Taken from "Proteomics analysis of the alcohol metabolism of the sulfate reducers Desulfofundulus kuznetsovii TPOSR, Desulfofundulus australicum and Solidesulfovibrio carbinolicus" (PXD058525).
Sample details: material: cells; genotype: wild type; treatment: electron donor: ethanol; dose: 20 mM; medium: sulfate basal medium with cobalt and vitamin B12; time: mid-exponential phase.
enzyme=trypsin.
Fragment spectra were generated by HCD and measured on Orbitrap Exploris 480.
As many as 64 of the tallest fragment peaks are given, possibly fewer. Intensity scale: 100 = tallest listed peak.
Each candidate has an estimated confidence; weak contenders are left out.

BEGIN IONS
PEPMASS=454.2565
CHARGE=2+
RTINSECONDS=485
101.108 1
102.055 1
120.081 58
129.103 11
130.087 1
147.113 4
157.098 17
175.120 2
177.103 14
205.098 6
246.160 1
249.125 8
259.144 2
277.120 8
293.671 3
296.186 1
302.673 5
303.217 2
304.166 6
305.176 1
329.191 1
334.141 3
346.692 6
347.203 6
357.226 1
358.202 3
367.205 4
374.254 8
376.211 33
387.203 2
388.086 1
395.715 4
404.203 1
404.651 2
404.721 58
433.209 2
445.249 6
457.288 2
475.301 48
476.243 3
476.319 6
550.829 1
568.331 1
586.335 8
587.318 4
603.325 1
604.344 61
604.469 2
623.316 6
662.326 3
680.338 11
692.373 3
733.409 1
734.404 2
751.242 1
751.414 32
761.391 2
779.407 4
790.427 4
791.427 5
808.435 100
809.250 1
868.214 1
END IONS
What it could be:
#1 VGFETARK (confidence 99%)
Elemental formula: C40H66N12O12
Theoretical neutral mass: 906.4923 Da
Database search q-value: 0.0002
Protein match: 3-isopropylmalate dehydrogenase (leuB, A0A4P6HS71)
Residues: 175-182
Neutral mass: 906.498 Da
Residues the ladder does not order: none
Fragment matches: 101.108 immonium K, 102.055 immonium E, 120.081 immonium F, 129.103 a2, 130.087 y1-17, 147.113 y1, 157.098 b2, 177.103 int. GF-28, 205.098 int. GF, 249.125 int. FE-28, 277.120 int. FE, 293.671 y5-18^2+, 302.673 y5^2+, 303.217 y2, 304.166 b3, 334.141 int. GFE, 357.226 y3-17, 367.205 y6-18^2+, 374.254 y3, 376.211 y6^2+, 395.715 y7-18^2+, 404.721 y7^2+, 433.209 b4, 445.249 precursor-18^2+, 457.288 y4-18, 475.301 y4, 586.335 y5-18, 587.318 y5-17, 604.344 y5, 733.409 y6-18, 751.414 y6, 761.391 b7, 790.427 y7-18, 808.435 y7